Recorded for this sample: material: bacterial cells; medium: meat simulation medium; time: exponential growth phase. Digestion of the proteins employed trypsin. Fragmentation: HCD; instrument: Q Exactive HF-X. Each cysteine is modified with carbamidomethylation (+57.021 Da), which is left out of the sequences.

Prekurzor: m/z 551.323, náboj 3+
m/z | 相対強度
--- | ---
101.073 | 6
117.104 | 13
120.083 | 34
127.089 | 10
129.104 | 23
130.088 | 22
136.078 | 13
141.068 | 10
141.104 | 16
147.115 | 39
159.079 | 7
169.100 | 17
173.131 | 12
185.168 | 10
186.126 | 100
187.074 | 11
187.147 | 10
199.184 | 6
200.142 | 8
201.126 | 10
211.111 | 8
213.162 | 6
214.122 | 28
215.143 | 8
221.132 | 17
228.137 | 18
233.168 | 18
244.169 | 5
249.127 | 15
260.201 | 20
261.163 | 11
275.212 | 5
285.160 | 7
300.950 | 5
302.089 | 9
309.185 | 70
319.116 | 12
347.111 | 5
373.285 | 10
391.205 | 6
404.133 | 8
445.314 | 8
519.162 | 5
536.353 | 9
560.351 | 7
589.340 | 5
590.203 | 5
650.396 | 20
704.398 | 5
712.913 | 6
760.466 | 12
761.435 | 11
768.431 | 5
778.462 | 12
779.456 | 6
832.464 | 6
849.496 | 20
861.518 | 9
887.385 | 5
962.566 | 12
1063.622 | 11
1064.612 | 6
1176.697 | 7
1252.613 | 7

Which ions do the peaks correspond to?
147.115: y1; 120.083: imm F; 129.104: y1-H2O; 130.088: y1-NH3; 228.137: b2; 760.466: y7; 962.566: y9; 1063.622: y10; 861.518: y8; 200.142: a2; 211.111: b2-NH3; 445.314: y4; 560.351: y5; 1176.697: y11; 712.913: y13++; 101.073: imm Q; 275.212: y2; 704.398: y13-NH3++; 768.431: y14-NH3++; 589.340: b5

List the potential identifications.
VQTFLTTTSLDGIKK, secure

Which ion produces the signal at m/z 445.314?
The ion y4 gives the peak at m/z 445.314; it corresponds to the last 4 residues (GIKK), charge 1+.

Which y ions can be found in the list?
y1, y2, y4, y5, y7, y8, y9, y10, y11 and y13.

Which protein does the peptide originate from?
DNA replication and repair protein RecF (recF, A0A2R8A4S7, Carnobacterium divergens), residues 338 to 352; it is shared, with other genes numbering 1.

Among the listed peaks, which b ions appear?
b2 and b5.